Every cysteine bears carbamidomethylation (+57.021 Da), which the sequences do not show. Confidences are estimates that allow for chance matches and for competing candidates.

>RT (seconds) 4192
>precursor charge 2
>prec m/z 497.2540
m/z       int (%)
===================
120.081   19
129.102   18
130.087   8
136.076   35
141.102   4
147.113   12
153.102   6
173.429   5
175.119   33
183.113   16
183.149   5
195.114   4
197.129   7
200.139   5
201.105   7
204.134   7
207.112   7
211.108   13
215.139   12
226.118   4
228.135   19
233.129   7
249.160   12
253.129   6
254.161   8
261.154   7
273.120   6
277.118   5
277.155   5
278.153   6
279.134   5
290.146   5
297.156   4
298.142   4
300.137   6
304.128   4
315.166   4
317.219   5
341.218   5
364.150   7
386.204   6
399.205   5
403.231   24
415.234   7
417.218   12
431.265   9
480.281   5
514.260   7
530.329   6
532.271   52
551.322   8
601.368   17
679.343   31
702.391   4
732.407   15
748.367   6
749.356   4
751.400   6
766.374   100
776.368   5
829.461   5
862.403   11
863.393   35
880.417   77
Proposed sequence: INSFELDR
Est. probability: 0.99
Other possibilities: n/a
Intensity explained: 58%
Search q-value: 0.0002
Source protein: UDP-N-acetylglucosamine transferase subunit ALG14 (ALG14, Q96F25)
Order not shown by the fragments: none
Peaks accounted for:
766.374 → y_6
880.417 → y_7
532.271 → y_4
863.393 → y_7-NH3
175.119 → y_1
679.343 → y_5
403.231 → y_3
120.081 → immonium F
228.135 → b_2
211.108 → b_2-NH3
862.403 → y_7-H2O
364.150 → internal-SFE
514.260 → y_4-H2O
273.120 → y_2-NH3
748.367 → y_6-H2O
386.204 → y_3-NH3
200.139 → a_2
290.146 → y_2
277.118 → internal-FE
298.142 → b_3-NH3
297.156 → b_3-H2O
315.166 → b_3
Probable co-eluting peptide: YPMAVGLNK [z=2] - y_1 147.113, y_2 261.154, y_4 431.265, y_5 530.329, y_6 601.368, y_7 732.407, y_8 829.461

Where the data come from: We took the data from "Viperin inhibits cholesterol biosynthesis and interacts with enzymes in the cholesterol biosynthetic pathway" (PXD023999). Species sampled: Homo sapiens. Experimental condition: strain: HEK293T; material: cells; genotype: 3x-FLAG-viperin overexpression; treatment: anti-FLAG pull-down; extract: anti-FLAG immunoprecipitation. The proteins had been digested by trypsin. Fragmentation: HCD; instrument: Orbitrap Fusion.